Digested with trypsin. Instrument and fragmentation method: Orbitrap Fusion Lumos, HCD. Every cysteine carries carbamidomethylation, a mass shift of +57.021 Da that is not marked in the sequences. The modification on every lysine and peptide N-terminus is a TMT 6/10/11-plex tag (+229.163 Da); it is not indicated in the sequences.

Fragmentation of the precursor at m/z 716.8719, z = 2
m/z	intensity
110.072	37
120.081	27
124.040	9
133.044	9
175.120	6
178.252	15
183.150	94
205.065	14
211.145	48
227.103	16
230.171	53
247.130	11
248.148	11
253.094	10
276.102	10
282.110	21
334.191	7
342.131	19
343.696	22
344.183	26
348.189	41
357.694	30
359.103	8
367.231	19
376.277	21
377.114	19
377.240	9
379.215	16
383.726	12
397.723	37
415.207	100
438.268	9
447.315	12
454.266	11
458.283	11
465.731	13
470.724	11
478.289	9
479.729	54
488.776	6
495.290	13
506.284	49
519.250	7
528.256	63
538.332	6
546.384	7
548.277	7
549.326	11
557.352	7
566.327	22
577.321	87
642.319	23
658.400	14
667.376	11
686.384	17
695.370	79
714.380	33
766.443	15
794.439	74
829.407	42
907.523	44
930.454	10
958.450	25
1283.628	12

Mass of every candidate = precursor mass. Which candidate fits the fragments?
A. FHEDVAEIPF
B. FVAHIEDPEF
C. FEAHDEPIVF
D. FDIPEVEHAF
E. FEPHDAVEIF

The answer is FEAHDEPIVF, option C. Matched b and y ions stand at 1 for A, 1 for B, 9 for C, 1 for D and 2 for E.

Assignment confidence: firm, 99%
Fragment ions: 110.07: imm(H); 120.08: imm(F); 230.17: whole tag; 342.13: int DEP; 377.24: b1; 415.21: b5^2+; 470.72: b6-H2O^2+; 478.29: a2; 479.73: b6^2+; 506.28: b2; 519.25: b7-H2O^2+; 528.26: b7^2+; 549.33: a3; 577.32: b3; 686.38: a4; 714.38: b4; 829.41: b5; 930.45: a6; 958.45: b6